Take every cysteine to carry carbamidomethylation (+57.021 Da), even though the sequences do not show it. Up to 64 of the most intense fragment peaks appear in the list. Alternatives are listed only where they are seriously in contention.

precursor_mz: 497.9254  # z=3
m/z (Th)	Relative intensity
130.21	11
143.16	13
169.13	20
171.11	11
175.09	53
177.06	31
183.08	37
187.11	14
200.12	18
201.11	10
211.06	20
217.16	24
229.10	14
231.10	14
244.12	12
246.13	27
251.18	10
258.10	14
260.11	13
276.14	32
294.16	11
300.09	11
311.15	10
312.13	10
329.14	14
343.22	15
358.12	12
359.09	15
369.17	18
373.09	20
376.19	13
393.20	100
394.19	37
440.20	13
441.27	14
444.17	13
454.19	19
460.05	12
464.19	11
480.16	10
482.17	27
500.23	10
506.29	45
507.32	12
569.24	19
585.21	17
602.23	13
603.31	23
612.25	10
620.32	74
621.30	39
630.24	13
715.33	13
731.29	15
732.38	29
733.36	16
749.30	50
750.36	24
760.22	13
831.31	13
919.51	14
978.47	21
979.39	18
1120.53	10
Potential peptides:
* IMQAEGLENIFAR [very strong]
Formula: C65H106N18O20S
Matched intensity: 50%
Bond coverage: 10 of 12
Protein match: Serine--glyoxylate transaminase (Tery_3167, Q10ZM9)
Protein positions: 257-269
Organism: Trichodesmium erythraeum
Residues the ladder does not order: I1-Q3
Peak identities: 175.09: y1 | 217.16: a2 | 229.10: y2-NH3 | 246.13: y2 | 373.09: b3 | 376.19: y3-NH3 | 393.20: y3 | 394.19: y3 iso1 | 444.17: b4 | 506.29: y4 | 507.32: y4 iso1 | 603.31: y5-NH3 | 612.25: b6-H2O | 620.32: y5 | 621.30: y5 iso1 | 630.24: b6 | 732.38: y6-NH3 | 733.36: y6-NH3 iso1 | 749.30: y6 | 750.36: y6 iso1 | 919.51: y8

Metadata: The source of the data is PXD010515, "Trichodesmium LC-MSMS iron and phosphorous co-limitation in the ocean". Species: Trichodesmium erythraeum IMS101. Sample details: strain: IMS101. Protease used: trypsin. Acquisition instrument: Orbitrap Fusion. MS2 resolution: low (0.5 m/z tolerance).